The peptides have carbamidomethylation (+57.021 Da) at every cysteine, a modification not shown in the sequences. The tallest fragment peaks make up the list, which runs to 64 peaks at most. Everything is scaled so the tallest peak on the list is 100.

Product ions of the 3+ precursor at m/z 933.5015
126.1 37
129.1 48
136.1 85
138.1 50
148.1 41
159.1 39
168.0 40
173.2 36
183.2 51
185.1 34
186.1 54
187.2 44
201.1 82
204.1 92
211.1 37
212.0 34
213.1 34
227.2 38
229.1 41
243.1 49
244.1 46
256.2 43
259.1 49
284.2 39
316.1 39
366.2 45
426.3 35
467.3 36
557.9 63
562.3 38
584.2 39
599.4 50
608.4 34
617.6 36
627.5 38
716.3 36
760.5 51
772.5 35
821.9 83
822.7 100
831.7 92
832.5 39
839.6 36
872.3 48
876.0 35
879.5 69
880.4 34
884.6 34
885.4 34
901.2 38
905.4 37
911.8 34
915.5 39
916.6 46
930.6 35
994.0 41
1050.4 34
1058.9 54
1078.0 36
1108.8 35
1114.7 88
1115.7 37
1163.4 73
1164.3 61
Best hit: EVANAVVRPLGQVLGT(+79.97)PSVAGSENLLK
Estimated confidence: high, 95%
Modifications: phosphorylation on T16; Molecular formula: C119H205N34O41P; Calculated monoisotopic mass: 2797.4739 Da; Precursor error: +3.1 ppm; Protein: Ral GTPase-activating protein subunit beta (RALGAPB, Q86X10); Protein's organism: Homo sapiens; Neutral mass: 2797.483 Da; Stretches of unproven order: E1-V2, A3-V6, P9-T16, P17-S18, G21-K27
Identified fragments:
- 760.5: y7
- 831.7: y8
- 930.6: y9
- 1114.7: y11
- 1058.9: y20++
- 229.1: b2
- 584.2: b6
- 839.6: b8
- 129.1: y1-H2O
- 201.1: a2
- 901.2: p-H3PO4+++
- 832.5: y8 13C
- 1115.7: y11 13C

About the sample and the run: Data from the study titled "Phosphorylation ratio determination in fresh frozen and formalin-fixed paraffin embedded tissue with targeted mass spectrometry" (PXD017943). The biological source of the sample is Homo sapiens. Data were collected on Orbitrap Fusion Lumos. The fragment scans are low resolution (about ±0.5 m/z).